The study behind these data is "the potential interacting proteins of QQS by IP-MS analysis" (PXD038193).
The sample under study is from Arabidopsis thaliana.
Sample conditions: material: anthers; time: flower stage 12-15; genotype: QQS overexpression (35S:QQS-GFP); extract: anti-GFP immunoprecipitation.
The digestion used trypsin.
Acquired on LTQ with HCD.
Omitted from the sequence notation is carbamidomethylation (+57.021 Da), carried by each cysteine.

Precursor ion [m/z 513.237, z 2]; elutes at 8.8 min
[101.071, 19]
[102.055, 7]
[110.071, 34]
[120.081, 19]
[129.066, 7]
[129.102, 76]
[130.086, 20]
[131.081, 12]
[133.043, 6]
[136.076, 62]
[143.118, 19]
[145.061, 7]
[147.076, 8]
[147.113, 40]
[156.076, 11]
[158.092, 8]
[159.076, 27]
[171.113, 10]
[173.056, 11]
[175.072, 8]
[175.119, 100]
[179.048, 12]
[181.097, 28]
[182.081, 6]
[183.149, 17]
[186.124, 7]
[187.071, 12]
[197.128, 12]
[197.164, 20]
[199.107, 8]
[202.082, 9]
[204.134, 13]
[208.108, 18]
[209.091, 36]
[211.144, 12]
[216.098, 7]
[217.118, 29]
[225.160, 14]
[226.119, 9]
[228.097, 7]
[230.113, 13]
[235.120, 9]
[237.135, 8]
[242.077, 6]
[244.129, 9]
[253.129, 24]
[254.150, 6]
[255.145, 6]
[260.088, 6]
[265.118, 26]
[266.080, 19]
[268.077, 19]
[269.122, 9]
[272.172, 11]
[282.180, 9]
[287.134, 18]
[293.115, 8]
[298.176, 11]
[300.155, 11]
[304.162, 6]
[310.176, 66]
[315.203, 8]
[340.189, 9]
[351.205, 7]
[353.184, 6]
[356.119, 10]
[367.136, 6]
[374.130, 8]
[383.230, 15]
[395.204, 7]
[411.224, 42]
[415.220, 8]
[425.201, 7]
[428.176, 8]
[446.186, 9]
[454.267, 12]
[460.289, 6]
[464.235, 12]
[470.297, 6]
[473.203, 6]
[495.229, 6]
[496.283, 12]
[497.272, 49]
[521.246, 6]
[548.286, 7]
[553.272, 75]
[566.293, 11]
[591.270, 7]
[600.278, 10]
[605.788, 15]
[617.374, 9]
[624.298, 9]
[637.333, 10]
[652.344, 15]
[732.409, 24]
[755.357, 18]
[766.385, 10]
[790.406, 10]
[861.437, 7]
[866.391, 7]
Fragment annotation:
y1 +R 175.119
y3 +GY 395.204
y5 +GT 553.272
y6 +V 652.344
y7 +N 766.385
b2 +DG 173.056
b3 +S 260.088
b4 +N 374.130
b5 +V 473.203
y1-NH3 158.092
b3-H2O 242.077
b4-H2O 356.119
a2 145.061
internal GTG 216.098
immonium Y 136.076
Proposed sequence: DGSNVGTGYR (secure, 99%)
Modifications: none | Molecular formula: C41H64N14O17 | Cleavages seen: 6 of 9 | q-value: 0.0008 | Neutral mass: 1024.459 Da | Order not fixed by the main ion series: D1-G2, G6-T7, G8-Y9